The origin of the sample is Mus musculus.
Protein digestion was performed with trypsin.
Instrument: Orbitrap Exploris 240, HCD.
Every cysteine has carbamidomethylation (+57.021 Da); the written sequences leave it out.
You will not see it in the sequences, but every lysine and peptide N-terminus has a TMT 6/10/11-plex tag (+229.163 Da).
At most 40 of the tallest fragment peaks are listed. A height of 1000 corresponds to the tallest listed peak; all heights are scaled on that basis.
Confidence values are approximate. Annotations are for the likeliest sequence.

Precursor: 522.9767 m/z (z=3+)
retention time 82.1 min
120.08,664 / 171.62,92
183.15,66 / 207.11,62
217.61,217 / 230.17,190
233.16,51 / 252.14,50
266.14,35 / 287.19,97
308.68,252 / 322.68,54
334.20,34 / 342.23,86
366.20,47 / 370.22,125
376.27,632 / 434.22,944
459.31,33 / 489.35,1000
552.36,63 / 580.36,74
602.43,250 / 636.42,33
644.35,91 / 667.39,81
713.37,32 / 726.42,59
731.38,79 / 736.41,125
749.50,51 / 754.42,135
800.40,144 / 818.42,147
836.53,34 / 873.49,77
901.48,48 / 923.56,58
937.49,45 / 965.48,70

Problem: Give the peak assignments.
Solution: 120.08 F immonium; 230.17 tag ion; 287.19 b1; 370.22 b2-CH4SO; 376.27 y1; 434.22 b2; 489.35 y2; 580.36 b4-CH4SO; 602.43 y3; 644.35 b4; 667.39 b5-CH4SO; 713.37 b5-H2O; 731.38 b5; 749.50 y4; 754.42 b6-CH4SO; 800.40 b6-H2O; 818.42 b6; 836.53 y5; 901.48 b7-CH4SO; 923.56 y6; 937.49 a7; 965.48 b7

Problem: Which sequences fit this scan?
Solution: GM[+15.9949]PLSSFILK [95%]

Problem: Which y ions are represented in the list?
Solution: y1, y2, y3, y4, y5 and y6.